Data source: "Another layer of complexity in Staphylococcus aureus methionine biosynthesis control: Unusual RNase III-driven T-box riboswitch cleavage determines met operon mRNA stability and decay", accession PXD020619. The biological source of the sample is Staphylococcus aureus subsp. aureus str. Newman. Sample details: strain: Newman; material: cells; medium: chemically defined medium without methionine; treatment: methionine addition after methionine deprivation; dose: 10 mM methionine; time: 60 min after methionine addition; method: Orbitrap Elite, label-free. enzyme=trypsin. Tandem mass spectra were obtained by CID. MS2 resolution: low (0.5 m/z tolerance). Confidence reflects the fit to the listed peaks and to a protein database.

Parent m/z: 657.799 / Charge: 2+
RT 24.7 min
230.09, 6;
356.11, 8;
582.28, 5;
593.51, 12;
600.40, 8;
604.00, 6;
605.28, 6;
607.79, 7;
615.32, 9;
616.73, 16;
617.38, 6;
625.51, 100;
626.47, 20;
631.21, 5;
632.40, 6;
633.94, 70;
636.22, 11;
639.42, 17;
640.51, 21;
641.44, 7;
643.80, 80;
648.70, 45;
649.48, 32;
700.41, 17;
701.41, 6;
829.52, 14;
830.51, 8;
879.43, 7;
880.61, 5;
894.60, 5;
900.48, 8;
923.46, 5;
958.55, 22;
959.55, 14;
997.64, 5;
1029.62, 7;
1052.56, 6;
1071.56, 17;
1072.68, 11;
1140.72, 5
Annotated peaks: y5 (700.41) | y6 (829.52) | y7 (900.48) | b5 (615.32) | b7 (879.43) | b9 (1140.72) | y4-NH3 (582.28) | p-H2O 2+ (648.70) | y5 M+1 (701.41) | y6 M+1 (830.51)
Peptide: M[Oxidation]RE[Dehydrated]AETYFNR 70%; else another sequence or form 30%
Measured neutral mass: 1313.583 Da